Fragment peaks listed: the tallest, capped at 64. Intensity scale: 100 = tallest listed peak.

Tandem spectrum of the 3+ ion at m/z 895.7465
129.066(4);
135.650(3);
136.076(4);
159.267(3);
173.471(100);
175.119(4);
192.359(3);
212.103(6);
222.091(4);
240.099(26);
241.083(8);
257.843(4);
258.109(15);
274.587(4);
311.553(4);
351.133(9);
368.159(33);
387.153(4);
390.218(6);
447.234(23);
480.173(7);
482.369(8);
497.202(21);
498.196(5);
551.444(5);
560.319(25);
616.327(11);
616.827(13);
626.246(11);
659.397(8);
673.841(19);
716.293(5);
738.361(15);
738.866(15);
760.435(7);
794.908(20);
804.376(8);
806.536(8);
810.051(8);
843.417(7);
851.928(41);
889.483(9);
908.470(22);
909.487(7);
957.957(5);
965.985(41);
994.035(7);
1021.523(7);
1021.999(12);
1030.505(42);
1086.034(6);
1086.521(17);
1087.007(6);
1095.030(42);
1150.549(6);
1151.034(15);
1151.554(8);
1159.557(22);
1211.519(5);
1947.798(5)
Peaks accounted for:
* 175.119 = y1
* 447.234 = y5
* 560.319 = y6
* 760.435 = y8
* 889.483 = y9
* 616.327 = y12++
* 673.841 = y13++
* 738.361 = y14++
* 794.908 = y15++
* 851.928 = y16++
* 908.470 = y17++
* 965.985 = y18++
* 1030.505 = y19++
* 1095.030 = y20++
* 1159.557 = y21++
* 240.099 = b2
* 368.159 = b3
* 497.202 = b4
* 626.246 = b5
* 843.417 = y16-NH3++
* 1021.999 = y19-NH3++
* 1086.521 = y20-NH3++
* 1150.549 = y21-H2O++
* 1151.034 = y21-NH3++
* 222.091 = b2-H2O
* 351.133 = b3-NH3
* 480.173 = b4-NH3
* 212.103 = a2
* 258.109 = int QE
* 387.153 = int QEE
* 616.827 = y12++ iso1
* 738.866 = y14++ iso1
Peptide: [Gln->pyro-Glu]-QQQEEEDLNLEDRGEETVLGGGTR
Est. probability: 99%
Mods: cyclisation to pyroglutamate on the N-terminus; Formula: C108H173N33O47; Mass error: +0.6 ppm; Matched intensity: 69%; Bonds covered: 16 of 23; Protein: G patch domain-containing protein 4 (GPATCH4, Q5T3I0); Organism: Homo sapiens; Precursor neutral mass: 2684.218 Da; Residues the ladder does not order: Q1-Q2, R13-E15, T17-V18, G20-T23

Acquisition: Derived from Homo sapiens. Sample details: material: immortalized podocytes, streptavidin pulldown; treatment: BioID bait Cdc42; genotype: wild type. Digestion protease: trypsin. Measured on Orbitrap Fusion.